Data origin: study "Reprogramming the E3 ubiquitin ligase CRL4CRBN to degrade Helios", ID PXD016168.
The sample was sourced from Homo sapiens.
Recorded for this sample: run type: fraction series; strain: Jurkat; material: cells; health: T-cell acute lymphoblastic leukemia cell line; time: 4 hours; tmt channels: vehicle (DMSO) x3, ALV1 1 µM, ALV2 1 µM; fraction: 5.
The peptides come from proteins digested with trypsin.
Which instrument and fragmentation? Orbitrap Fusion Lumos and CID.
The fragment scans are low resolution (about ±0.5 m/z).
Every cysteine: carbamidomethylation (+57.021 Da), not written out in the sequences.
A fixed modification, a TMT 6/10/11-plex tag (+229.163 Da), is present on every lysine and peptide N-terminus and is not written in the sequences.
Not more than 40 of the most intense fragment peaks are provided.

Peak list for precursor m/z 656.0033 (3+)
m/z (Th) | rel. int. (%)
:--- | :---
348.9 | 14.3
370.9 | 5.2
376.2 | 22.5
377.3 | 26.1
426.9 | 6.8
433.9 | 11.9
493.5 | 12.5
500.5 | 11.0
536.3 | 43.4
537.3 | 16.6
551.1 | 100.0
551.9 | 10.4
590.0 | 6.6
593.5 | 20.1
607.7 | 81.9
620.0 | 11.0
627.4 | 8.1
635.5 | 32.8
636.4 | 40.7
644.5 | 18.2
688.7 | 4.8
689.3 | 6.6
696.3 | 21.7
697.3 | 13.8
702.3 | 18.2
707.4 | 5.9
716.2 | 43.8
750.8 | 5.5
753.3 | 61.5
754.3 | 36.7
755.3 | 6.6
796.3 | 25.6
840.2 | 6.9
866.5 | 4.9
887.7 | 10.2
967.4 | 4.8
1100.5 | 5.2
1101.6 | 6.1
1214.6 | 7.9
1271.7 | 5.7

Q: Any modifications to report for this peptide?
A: No, none to report.

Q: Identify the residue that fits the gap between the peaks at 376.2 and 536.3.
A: Subtraction gives 160.1, which matches the residue mass of cysteine (C) with carbamidomethylation (160.0).

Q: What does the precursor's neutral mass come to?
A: It comes to 1964.988 Da, via (m/z − 1.00728) × 3.

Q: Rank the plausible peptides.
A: HLGFSVDDLGCCK
Certainty: 99%

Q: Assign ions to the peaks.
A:
- 376.2: y1
- 536.3: y2
- 696.3: y3
- 348.9: y3²⁺
- 753.3: y4
- 866.5: y5
- 433.9: y5²⁺
- 493.5: b7²⁺
- 1100.5: b8
- 551.1: b8²⁺
- 607.7: b9²⁺
- 635.5: b10²⁺
- 716.2: b11²⁺
- 796.3: b12²⁺
- 426.9: b6-H2O²⁺
- 967.4: b7-H2O
- 377.3: y4²⁺ or b5-H2O²⁺
- 754.3: y4 iso1

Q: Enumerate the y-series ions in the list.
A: y1, y2, y3, y4 and y5.

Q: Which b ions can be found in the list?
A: b7, b8, b9, b10, b11 and b12.

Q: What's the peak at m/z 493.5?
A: m/z: 493.5 | Ion: b7²⁺ | Description: the first 7 residues (HLGFSVD), charge 2+